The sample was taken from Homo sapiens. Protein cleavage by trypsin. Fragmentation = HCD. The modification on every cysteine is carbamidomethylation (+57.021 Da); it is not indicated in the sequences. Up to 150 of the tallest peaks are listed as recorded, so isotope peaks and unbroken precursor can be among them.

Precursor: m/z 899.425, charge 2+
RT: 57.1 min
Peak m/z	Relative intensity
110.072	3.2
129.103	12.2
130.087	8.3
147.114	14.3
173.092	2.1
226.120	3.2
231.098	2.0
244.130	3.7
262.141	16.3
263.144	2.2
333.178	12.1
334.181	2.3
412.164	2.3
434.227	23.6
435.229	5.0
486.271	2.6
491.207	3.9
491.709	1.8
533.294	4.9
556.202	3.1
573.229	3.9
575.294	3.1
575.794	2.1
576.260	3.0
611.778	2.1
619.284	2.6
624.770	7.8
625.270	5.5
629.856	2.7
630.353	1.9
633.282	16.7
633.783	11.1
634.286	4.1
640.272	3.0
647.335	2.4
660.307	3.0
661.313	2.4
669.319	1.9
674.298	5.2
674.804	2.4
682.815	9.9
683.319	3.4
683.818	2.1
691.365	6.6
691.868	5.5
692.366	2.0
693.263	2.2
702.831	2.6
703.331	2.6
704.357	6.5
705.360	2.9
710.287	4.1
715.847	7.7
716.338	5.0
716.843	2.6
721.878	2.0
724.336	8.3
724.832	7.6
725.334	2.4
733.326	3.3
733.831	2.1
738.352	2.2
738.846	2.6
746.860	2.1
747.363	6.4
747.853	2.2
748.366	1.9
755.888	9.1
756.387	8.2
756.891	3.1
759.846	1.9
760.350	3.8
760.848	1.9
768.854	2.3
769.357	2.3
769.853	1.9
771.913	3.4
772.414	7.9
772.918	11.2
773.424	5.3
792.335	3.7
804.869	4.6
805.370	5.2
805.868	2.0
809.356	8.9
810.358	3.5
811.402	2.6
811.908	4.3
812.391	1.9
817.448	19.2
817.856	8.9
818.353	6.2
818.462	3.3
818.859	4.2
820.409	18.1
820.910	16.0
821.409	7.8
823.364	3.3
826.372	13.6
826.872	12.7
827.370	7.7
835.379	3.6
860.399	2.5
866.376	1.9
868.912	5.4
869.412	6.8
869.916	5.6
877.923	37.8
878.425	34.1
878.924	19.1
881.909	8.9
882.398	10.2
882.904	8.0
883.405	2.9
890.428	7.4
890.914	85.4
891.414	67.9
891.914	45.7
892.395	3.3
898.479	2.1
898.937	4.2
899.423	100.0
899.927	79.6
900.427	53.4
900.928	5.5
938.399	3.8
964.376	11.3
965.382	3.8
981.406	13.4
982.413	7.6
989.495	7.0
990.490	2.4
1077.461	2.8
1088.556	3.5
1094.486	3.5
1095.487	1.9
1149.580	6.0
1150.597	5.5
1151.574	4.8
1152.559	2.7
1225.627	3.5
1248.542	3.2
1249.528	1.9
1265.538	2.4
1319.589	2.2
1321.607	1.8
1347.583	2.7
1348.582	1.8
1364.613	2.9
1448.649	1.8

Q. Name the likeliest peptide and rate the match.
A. [Carbamyl]-DEERHVGDLGNVTADK, very high

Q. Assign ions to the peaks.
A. precursor^2 at 899.423 | precursor-NH3^2 at 890.914 | precursor^2 M+1 at 899.927 | precursor-NH3^2 M+1 at 891.414 | precursor^2 M+2 at 900.427 | precursor-NH3^2 M+2 at 891.914 | y4 at 434.227 | y8 at 817.448 | y15^2 at 820.409 | b11^2 at 633.282 | y2 at 262.141 | y15^2 M+1 at 820.910 | y1 at 147.114 | b15^2 at 826.372 | b8 at 981.406 | b15^2 M+1 at 826.872 | y1-H2O at 129.103 | y3 at 333.178 | b8-NH3 at 964.376 | b11^2 M+1 at 633.783 | b12^2 at 682.815 | y14^2 at 755.888 | b6 at 809.356 | b15-NH3^2 at 817.856 | y1-NH3 at 130.087 | b13-H2O^2 at 724.336 | y14^2 M+1 at 756.387 | y15^2 M+2 at 821.409 | b11-NH3^2 at 624.770 | b15^2 M+2 at 827.370 | b8 M+1 at 982.413 | b13-H2O^2 M+1 at 724.832 | precursor-H2O^2 at 890.428 | y10 at 989.495 | y13^2 at 691.365 | y7 at 704.357 | b15-NH3^2 M+1 at 818.353 | y13^2 M+1 at 691.868 | b11-NH3^2 M+1 at 625.270 | precursor^2 M+3 at 900.928 | b12-NH3^2 at 674.298 | y4 M+1 at 435.229 | y5 at 533.294 | y15-H2O^2 M+1 at 811.908 | b15-NH3^2 M+2 at 818.859 | b5 at 710.287 | b11^2 M+2 at 634.286 | b8^2 at 491.207 | b4 at 573.229 | b8-NH3 M+1 at 965.382 | b14-NH3^2 at 760.350 | b6-NH3 at 792.335 | y2-H2O at 244.130 | y11 at 1088.556 | b9 at 1094.486 | y12 at 1225.627 | b6 M+1 at 810.358 | b12^2 M+1 at 683.319 | b11-NH3 at 1248.542 | imm(H) at 110.072 | y14^2 M+2 at 756.891 | b4-NH3 at 556.202 | b10^2 at 576.260 | y7 M+1 at 705.360 | b12 at 1364.613 | b9-NH3 at 1077.461 | b12-NH3 at 1347.583 | y15-H2O^2 at 811.402 | y6 at 647.335 | b13-H2O^2 M+2 at 725.334 | b12-NH3^2 M+1 at 674.804 | y10 M+1 at 990.490 | b14^2 at 768.854 | y3 M+1 at 334.181 | b14^2 M+1 at 769.357 | b5-NH3 at 693.263 | y2 M+1 at 263.144 | internal TA at 173.092 | b12^2 M+2 at 683.818 | y13^2 M+2 at 692.366 | b14^2 M+2 at 769.853 | b14-H2O^2 at 759.846 | b9 M+1 at 1095.487 | b14-NH3^2 M+1 at 760.848 | b7 at 866.376 | b13-NH3 at 1448.649 | b8^2 M+1 at 491.709 | b12-NH3 M+1 at 1348.582

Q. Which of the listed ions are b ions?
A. b4, b5, b6, b7, b8, b9, b10, b11, b12, b14 and b15.